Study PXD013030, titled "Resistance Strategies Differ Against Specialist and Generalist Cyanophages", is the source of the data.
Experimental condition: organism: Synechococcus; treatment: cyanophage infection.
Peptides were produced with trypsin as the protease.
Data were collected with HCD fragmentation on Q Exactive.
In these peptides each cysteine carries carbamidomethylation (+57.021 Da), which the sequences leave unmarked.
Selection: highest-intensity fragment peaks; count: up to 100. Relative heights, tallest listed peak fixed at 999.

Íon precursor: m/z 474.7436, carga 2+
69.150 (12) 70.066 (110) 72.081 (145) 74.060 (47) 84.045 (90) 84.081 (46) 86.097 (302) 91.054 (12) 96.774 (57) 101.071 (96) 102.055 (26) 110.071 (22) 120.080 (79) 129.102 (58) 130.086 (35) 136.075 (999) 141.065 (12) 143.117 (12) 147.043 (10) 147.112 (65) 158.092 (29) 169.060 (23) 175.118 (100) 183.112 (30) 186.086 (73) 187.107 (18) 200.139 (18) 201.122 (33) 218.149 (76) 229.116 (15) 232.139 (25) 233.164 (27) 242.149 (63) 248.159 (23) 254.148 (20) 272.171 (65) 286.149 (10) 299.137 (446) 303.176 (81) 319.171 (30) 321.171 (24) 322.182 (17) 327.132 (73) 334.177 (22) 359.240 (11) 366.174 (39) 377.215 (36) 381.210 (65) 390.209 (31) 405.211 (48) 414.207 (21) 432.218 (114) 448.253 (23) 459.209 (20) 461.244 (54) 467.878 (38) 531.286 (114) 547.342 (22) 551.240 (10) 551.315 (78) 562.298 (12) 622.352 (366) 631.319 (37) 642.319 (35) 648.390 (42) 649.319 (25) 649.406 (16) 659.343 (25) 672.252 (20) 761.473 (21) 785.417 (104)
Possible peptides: {"YYAGLYAK": "confident, 99%"}
Molecular formula: C47H65N9O12; Theoretical neutral mass: 947.4753 Da; Error: -2.8 ppm; Matched intensity: 58%; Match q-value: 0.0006; Measured neutral mass: 947.473 Da
Peak labels: 84.08 = immonium K-NH3, 86.10 = immonium L/I, 129.10 = y1-H2O, 130.09 = y1-NH3, 136.08 = immonium Y, 147.11 = y1, 200.14 = y2-H2O, 201.12 = y2-NH3, 218.15 = y2, 242.15 = int(AGL), 299.14 = a2, 327.13 = b2, 334.18 = int(GLY), 381.21 = y3, 405.21 = int(YAGL), 551.32 = y5, 622.35 = y6, 785.42 = y7